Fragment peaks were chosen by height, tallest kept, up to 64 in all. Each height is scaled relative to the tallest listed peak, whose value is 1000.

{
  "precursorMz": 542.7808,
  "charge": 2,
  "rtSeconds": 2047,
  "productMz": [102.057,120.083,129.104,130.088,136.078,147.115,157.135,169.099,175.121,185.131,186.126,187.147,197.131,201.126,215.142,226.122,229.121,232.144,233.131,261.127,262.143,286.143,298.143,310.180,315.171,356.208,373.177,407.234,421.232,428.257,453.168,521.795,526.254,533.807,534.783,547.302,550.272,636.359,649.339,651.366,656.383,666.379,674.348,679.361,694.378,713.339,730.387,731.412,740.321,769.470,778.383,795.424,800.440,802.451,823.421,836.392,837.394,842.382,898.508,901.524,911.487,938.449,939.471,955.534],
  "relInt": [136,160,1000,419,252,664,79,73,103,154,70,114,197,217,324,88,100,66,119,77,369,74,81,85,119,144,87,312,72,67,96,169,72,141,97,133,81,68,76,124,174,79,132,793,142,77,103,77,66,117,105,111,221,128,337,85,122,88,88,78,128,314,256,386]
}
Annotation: immonium E = 102.057 | immonium F = 120.083 | y1-H2O+ = 129.104 | y1-NH3+ = 130.088 | immonium Y = 136.078 | y1+ = 147.115 | y2+ = 262.143 | y3-H2O+ = 373.177 | b4+ = 547.302 | a5+ = 666.379 | b5+ = 694.378 | a6+ = 795.424 | b6+ = 823.421 | b7+ = 938.449
Leading candidate: IRNYFEDK, 0.99
Modifications: none | Elemental formula: C49H73N13O15 | Calculated mass: 1083.5349 Da | Precursor mass error: +11.2 ppm | From protein: Antirepressor (CKN69_00800, A0A5F0MQC7) | Protein's organism: Carnobacterium divergens | Precursor neutral mass: 1083.547 Da | Stretches of unproven order: I1-Y4
Probable co-eluting peptide: KGEIDPVIGR (2+), giving y1+ = 175.121 | b2+ = 186.126 | y2+ = 232.144 | b3+ = 315.171 | b4+ = 428.257 | y6+ = 656.383 | y7+ = 769.470 | y8+ = 898.508 | y9+ = 955.534

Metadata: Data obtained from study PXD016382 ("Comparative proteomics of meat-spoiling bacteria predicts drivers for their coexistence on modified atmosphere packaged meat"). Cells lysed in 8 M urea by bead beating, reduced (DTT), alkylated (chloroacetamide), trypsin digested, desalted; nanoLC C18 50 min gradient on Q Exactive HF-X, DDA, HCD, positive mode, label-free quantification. Sample details: material: bacterial cells; medium: meat simulation medium; time: exponential growth phase. Protein digestion was performed with trypsin. Peptides were fragmented with HCD and the spectra were recorded on Q Exactive HF-X.